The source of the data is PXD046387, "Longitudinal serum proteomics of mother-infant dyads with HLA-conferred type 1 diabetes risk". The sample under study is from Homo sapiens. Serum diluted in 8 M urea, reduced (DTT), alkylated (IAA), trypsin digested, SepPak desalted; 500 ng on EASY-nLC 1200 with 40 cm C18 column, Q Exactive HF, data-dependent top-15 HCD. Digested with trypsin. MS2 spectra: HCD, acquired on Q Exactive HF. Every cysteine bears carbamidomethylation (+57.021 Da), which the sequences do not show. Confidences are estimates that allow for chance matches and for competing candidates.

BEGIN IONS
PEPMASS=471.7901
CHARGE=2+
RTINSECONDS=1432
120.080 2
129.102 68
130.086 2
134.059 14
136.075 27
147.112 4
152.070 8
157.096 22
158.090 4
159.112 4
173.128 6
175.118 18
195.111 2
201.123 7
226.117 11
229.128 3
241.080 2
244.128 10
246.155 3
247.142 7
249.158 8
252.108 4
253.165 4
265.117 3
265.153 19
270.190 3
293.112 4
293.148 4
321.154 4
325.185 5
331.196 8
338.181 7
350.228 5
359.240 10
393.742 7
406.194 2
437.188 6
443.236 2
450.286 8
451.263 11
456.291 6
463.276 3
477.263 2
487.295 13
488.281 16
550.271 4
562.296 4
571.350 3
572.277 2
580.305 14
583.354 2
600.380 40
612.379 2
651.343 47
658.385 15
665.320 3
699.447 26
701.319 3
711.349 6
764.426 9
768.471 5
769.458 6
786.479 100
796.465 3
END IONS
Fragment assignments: 147.112 y1, 331.196 y3, 487.295 y4, 600.380 y5, 699.447 y6, 350.228 y6^2, 786.479 y7, 393.742 y7^2, 157.096 b1, 244.128 b2, 612.379 b5, 796.465 b7, 130.086 y1-NH3, 583.354 y5-NH3, 768.471 y7-H2O, 769.458 y7-NH3, 226.117 b2-H2O, 325.185 b3-H2O, 129.102 a1, 463.276 p-NH3^2, 270.190 internal IR, 456.291 internal SVIR
Proposed sequence: [Carbamyl]-ISVIRPSK [0.85]; else another sequence or form [0.15]
PTMs: carbamylation on the N-terminus | Mass error: -0.2 ppm | Intensity explained: 51% | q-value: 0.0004 | Source protein: Complement factor B (CFB, P00751) | Organism: Homo sapiens | Stretches of unproven order: P6-S7